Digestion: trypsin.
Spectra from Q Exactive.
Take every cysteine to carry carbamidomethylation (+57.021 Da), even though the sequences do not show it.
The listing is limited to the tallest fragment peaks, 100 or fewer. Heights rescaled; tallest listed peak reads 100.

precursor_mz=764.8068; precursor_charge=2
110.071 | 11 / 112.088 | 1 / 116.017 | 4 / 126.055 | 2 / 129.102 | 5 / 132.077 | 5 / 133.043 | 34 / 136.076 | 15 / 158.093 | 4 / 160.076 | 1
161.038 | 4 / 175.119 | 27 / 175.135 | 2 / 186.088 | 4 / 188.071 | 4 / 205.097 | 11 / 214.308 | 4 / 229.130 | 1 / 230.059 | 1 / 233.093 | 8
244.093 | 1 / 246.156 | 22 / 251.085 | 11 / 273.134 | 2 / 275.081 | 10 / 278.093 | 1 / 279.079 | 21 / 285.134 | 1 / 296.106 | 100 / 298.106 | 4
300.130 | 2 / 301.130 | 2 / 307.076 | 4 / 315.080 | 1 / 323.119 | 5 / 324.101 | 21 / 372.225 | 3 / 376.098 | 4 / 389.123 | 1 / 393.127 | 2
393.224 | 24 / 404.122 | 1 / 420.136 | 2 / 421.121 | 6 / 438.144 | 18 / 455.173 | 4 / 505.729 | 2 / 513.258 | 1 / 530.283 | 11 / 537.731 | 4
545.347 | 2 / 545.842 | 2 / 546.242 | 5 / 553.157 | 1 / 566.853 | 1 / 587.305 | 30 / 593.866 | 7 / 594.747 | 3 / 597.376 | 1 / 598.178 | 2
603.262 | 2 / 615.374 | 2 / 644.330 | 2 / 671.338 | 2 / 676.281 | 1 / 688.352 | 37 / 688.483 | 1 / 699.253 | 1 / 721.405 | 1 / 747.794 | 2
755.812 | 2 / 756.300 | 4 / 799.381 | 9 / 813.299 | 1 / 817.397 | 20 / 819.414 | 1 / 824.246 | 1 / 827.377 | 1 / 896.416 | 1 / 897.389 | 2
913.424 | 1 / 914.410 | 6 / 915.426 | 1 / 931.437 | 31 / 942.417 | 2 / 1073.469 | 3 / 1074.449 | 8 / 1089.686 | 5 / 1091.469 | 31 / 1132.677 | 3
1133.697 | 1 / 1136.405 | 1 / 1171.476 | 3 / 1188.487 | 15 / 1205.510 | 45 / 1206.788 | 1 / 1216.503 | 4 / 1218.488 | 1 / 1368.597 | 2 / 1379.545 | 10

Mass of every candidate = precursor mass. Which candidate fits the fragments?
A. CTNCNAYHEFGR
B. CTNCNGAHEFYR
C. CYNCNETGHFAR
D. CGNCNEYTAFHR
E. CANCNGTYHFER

The answer is CYNCNETGHFAR, option C. For the b and y ions, the match counts are 2 for A, 2 for B, 15 for C, 3 for D and 2 for E.

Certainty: almost certain
Marked peaks: imm. H 110.071, imm. R-NH3 112.088, a1 133.043, imm. Y 136.076, y1-NH3 158.093, y1 175.119, y2-NH3 229.130, internal-NE 244.093, y2 246.156, internal-NC 275.081, internal-HF 285.134, a2 296.106, b2 324.101, internal-NCN 389.123, y3 393.224, internal-CNE 404.122, b3-H2O 420.136, b3-NH3 421.121, b3 438.144, y4-NH3 513.258, y4 530.283, y9-NH3^2 537.731, y9^2 546.242, y5 587.305, y10-NH3^2 594.747, b4 598.178, y10^2 603.262, y11-NH3^2 676.281, y6 688.352, precursor-NH3^2 756.300, y7-H2O 799.381, y7 817.397, y8-H2O 913.424, y8-NH3 914.410, y8 931.437, y9-H2O 1073.469, y9-NH3 1074.449, y9 1091.469, y10-NH3 1188.487, y10 1205.510